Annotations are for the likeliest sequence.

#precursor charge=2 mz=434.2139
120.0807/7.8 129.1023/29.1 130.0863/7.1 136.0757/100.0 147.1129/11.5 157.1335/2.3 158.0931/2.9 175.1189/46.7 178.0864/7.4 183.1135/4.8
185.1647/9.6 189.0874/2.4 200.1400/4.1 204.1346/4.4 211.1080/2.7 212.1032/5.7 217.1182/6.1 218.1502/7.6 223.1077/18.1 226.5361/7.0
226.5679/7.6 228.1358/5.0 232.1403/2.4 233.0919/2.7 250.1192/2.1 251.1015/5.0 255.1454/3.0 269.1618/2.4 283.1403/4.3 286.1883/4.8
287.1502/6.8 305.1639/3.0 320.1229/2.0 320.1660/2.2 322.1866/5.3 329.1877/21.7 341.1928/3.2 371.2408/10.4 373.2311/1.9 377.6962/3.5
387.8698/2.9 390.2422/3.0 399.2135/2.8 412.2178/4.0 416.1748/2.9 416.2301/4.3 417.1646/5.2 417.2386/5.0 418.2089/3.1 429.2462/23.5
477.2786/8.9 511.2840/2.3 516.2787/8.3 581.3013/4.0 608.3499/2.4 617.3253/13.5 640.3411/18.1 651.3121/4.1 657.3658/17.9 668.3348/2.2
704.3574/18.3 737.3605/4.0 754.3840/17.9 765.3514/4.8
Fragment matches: y(1) +K (147.11) | y(2) +A (218.15) | y(4) +PN (429.25) | y(5) +S (516.28) | y(6) +T (617.33) | y(7) +S (704.36) | b(2) +YS (251.10) | y(1)-H2O (129.10) | y(1)-NH3 (130.09) | y(2)-H2O (200.14) | y(4)-NH3 (412.22) | b(2)-H2O (233.09) | a(2) (223.11) | internal PNA (283.14) | Imm-Y (136.08)
Candidates, best first:
#1 YSTSPNAK (0.99)
Formula: C37H58N10O14 | Error: -0.2 ppm | Intensity explained: 45% | Protein: Zn-dependent protease with chaperone function (Ferpe_1688, H9UE03) | Position in protein: 30-37 | Precursor neutral mass: 866.413 Da | Residues whose order the peaks leave open: P5-N6

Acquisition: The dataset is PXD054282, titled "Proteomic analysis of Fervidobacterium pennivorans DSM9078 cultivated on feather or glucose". Species: Fervidobacterium pennivorans DSM 9078. Conditions of this sample: strain: DSM 9078; genome: CP003260. Digestion of the proteins employed trypsin. The spectra were recorded on Orbitrap Exploris 480.